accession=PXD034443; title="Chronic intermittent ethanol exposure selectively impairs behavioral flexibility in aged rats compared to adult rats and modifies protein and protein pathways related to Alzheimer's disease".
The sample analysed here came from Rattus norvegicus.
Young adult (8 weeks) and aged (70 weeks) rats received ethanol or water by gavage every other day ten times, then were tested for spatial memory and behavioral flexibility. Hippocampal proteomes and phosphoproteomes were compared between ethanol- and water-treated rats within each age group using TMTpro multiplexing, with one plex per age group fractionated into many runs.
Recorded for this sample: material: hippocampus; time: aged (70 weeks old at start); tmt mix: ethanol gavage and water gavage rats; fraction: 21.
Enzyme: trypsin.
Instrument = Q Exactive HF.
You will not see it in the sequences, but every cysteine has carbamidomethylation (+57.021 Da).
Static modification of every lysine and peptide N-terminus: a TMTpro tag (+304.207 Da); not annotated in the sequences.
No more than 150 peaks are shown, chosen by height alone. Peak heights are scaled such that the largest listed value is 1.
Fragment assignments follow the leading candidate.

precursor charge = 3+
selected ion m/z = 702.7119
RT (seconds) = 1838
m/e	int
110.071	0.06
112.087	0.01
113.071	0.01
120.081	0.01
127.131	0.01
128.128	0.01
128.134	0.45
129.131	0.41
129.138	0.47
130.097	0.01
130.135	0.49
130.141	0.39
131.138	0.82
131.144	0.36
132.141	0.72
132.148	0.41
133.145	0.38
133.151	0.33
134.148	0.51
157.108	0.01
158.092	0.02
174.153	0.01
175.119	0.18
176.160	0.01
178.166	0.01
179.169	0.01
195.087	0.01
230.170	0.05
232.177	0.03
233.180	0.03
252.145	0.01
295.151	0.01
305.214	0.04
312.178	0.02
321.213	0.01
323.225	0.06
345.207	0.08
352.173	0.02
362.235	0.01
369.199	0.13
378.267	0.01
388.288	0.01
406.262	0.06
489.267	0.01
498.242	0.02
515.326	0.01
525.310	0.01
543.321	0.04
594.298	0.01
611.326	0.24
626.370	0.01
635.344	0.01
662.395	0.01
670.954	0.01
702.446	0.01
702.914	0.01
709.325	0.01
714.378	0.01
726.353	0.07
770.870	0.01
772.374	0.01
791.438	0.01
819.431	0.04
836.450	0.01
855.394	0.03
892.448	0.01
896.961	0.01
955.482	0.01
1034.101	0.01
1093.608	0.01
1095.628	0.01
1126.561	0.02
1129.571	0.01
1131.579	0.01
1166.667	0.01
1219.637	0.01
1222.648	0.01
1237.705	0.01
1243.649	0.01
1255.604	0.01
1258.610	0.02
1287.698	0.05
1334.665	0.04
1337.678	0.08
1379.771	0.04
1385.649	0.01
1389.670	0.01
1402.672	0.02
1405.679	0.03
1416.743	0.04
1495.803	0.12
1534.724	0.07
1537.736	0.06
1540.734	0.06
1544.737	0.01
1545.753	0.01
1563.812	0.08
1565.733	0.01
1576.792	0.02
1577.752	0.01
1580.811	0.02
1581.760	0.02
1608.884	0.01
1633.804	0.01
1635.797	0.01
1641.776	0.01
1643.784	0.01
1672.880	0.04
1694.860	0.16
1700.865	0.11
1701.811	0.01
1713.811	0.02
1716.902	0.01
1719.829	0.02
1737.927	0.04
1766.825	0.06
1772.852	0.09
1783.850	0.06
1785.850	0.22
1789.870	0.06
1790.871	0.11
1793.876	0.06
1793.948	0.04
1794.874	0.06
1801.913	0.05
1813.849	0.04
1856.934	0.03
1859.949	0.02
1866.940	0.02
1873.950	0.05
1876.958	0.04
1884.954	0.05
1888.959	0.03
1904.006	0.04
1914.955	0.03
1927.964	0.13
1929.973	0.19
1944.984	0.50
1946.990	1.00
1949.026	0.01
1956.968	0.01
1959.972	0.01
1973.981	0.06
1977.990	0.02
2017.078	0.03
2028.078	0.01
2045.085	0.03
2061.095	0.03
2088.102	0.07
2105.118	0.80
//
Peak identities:
175.119,y1
312.178,y2
369.199,y3
498.242,y4
611.326,y5
726.353,y6
855.394,y7
1287.698,y8
1416.743,y9
1563.812,y10
1700.865,y11
406.262,b1
543.321,b2
819.431,b4
626.370,b5^2
1495.803,b7
1608.884,b8
1737.927,b9
157.108,y1-H2O
158.092,y1-NH3
295.151,y2-NH3
352.173,y3-NH3
594.298,y5-NH3
709.325,y6-NH3
635.344,y8-H2O^2
525.310,b2-H2O
378.267,a1
515.326,a2
662.395,a3
791.438,a4
110.071,H immonium
112.087,R-NH3 immonium
120.081,F immonium
305.214,whole tag
127.131,reporter
128.128,reporter
128.134,reporter
129.131,reporter
129.138,reporter
130.135,reporter
130.141,reporter
131.138,reporter
131.144,reporter
132.141,reporter
132.148,reporter
133.145,reporter
133.151,reporter
134.148,reporter
Top hit: THFEKEDLEGHR [very high, 99%]
Modifications: only the fixed ones; Bonds covered: 11 of 11; Protein match: Sodium-driven chloride bicarbonate exchanger (Slc4a10, Q80ZA5); Residues: 35-46; Protein's organism: Rattus norvegicus; Order not shown by the fragments: none